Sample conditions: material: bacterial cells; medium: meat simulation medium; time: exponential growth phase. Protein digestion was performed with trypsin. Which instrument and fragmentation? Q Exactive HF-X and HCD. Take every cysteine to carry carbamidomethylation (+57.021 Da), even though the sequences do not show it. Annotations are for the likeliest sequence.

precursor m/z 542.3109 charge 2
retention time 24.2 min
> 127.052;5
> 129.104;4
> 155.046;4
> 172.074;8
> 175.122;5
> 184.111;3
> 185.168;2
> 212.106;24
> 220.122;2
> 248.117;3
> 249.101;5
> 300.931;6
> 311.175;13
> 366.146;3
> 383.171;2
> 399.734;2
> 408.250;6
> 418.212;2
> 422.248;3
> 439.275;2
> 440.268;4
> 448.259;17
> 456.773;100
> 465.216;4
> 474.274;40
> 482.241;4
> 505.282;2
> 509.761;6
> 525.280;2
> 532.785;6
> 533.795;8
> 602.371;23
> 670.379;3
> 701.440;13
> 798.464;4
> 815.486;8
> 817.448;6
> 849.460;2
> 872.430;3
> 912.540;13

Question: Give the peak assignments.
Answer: b2-NH3 155.046; b2 172.074; y1 175.122; int(NP-CO) 184.111; int(NP) 212.106; int(PNV) 311.175; b4-NH3 366.146; b4 383.171; y7-NH3²⁺ 399.734; y7²⁺ 408.250; int(PNVK) 439.275; y8-NH3²⁺ 448.259; y8²⁺ 456.773; b5-NH3 465.216; y4 474.274; b5 482.241; y9-NH3²⁺ 505.282; precursor-NH3²⁺ 533.795; y5 602.371; y6 701.440; y7-NH3 798.464; y7 815.486; y8 912.540

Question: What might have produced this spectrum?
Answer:
- GNPNVKPTTR (prob. 90%)

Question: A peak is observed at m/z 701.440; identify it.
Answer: At m/z 701.440 the ion is y6, which denotes the last 6 residues (VKPTTR), charge 1+.